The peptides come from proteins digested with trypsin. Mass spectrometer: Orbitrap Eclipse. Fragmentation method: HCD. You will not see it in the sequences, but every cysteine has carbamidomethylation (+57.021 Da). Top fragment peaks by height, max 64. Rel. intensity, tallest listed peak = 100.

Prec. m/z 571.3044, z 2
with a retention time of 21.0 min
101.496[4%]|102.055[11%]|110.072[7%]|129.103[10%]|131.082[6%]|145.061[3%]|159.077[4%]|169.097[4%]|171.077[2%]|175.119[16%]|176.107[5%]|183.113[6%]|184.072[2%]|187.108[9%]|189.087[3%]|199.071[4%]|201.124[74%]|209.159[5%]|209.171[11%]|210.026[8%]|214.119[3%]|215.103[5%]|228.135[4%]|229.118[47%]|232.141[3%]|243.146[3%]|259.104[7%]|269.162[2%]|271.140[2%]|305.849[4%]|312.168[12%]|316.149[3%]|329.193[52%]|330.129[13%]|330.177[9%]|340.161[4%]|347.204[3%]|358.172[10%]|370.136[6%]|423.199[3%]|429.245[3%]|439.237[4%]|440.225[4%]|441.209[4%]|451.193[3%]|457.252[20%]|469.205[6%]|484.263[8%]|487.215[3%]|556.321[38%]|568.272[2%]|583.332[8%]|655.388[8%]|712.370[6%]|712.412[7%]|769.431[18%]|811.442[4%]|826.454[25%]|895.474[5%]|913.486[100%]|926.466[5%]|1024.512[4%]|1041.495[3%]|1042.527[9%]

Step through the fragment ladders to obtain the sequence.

The precursor at m/z 571.3044, charge 2+, has a neutral mass of 1140.594 Da.

y-ion ladder, read starting at the C-terminus, from H2O plus a proton (19.018):
y1 175.119: +156.101 = R
y2 232.141: +57.022 = G
y3 329.193: +97.052 = P
y4 457.252: +128.059 = Q
y5 556.321: +99.069 = V
y6 655.388: +99.067 = V
y7 712.412: +57.024 = G
y8 769.431: +57.019 = G
y9 826.454: +57.023 = G
y10 913.486: +87.032 = S
y11 1042.527: +129.041 = E
From the final y ion to the whole peptide (MH+): 99.07 = V

b series | from N-terminus | start H+ (1.007):
b2 229.118: +228.111 = a gap that could be D + L/I, or E + V, or M + P
b3 316.149: +87.031 = S
b(n) 487.215: +171.066 = a gap that could be G + N

The match is VESGGGVVQPGR (calculated mass 1140.589 Da).

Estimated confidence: near certain
Assigned peaks: 175.119 -> y(1), 232.141 -> y(2), 329.193 -> y(3), 457.252 -> y(4), 556.321 -> y(5), 655.388 -> y(6), 712.412 -> y(7), 769.431 -> y(8), 826.454 -> y(9), 913.486 -> y(10), 1042.527 -> y(11), 229.118 -> b(2), 316.149 -> b(3), 487.215 -> b(6), 312.168 -> y(3)-NH3, 440.225 -> y(4)-NH3, 895.474 -> y(10)-H2O, 1024.512 -> y(11)-H2O, 469.205 -> b(6)-H2O, 568.272 -> b(7)-H2O, 201.124 -> a(2), 145.061 -> internal SG, 214.119 -> internal GGV, 228.135 -> internal VQ, 259.104 -> internal SGGG, 271.140 -> internal GGGV, 102.055 -> immonium E